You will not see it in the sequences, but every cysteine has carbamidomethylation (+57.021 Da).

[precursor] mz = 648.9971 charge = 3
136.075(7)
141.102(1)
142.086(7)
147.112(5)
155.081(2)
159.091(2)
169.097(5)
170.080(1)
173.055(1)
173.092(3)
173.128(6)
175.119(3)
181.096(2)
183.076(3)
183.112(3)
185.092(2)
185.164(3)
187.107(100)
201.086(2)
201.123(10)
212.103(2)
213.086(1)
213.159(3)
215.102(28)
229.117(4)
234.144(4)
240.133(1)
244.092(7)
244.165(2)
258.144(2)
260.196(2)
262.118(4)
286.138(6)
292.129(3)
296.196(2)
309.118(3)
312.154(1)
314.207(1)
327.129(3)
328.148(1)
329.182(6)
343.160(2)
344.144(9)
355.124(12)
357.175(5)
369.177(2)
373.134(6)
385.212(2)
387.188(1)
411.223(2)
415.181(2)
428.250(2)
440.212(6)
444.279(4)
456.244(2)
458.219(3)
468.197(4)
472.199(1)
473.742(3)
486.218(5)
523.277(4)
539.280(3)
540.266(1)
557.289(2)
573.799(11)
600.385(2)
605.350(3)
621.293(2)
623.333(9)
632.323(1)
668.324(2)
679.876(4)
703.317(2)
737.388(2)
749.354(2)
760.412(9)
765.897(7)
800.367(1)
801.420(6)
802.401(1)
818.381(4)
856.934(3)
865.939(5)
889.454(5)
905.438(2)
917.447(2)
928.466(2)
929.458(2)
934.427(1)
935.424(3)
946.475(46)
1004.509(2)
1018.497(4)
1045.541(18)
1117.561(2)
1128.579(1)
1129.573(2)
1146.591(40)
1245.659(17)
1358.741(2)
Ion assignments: {"147.11": "y1+", "173.06": "internal GD", "173.09": "internal EA-CO", "173.13": "internal VT-CO", "183.08": "internal EA-H2O", "183.11": "internal VT-H2O", "185.16": "internal IV-CO", "187.11": "a2+", "201.09": "internal EA", "201.12": "internal VT", "213.16": "internal IV", "215.10": "b2+", "229.12": "internal VE", "234.14": "y2+", "240.13": "internal TVG-H2O", "244.09": "internal AGD", "258.14": "internal TVG", "286.14": "internal GDI", "296.20": "internal IVT-H2O", "314.21": "internal IVT", "344.14": "b3+", "357.18": "internal VEAG", "373.13": "internal EAGD", "387.19": "a4+", "415.18": "b4+", "444.28": "y4+", "472.20": "b5+", "473.74": "y8++", "523.28": "y9++", "573.80": "y10++", "600.39": "y5+", "623.33": "y11++", "679.88": "y12++", "737.39": "y13++", "760.41": "y6+", "765.90": "y14++", "801.42": "y15++", "856.93": "y16-H2O++", "865.94": "y16++", "889.45": "y7+", "928.47": "y8-H2O+", "946.48": "y8+", "1045.54": "y9+", "1128.58": "y10-H2O+", "1129.57": "y10-NH3+", "1146.59": "y10+", "1245.66": "y11+", "1358.74": "y12+"}
Rank 1: DVEAGDIVTVGECRPLSK - confident
Modifications: only the fixed ones | Precursor mass error: +3.7 ppm | Species: Aedes aegypti | Neutral mass: 1943.969 Da | Stretches of unproven order: D1-V2, P15-L16

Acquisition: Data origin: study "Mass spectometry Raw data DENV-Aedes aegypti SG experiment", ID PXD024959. Species listed for the study: Aedes aegypti and Dengue virus. Enzyme used for proteolysis: trypsin.